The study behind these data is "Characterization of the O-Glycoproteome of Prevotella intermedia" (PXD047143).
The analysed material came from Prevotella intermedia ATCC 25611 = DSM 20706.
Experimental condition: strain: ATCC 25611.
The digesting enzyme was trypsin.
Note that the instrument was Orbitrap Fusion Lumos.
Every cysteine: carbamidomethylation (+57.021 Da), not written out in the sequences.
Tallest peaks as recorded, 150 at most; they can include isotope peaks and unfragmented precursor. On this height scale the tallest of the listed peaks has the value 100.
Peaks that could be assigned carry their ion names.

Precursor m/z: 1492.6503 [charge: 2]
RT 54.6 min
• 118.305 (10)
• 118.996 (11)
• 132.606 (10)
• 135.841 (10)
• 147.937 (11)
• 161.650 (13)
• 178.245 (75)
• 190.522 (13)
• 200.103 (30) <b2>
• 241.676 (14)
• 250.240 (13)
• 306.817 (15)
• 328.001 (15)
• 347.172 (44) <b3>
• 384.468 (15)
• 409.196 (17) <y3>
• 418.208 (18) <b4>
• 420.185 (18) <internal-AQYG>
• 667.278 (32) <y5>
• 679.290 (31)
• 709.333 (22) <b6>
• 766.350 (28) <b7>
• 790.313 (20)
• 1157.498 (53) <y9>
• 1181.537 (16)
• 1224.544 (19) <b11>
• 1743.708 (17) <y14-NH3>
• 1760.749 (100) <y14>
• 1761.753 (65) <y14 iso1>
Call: AQFAQYGMNNVPDEYVNNYVEEMMK - 90%
PTMs: none
Chemical formula: C130H190N32O43S3
Precursor mass error: +1.1 ppm
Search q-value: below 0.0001
Order not fixed by the main ion series: A1-Q2, Q5-Y6, M8-V11, P12-V16, N17-V20, M23-K25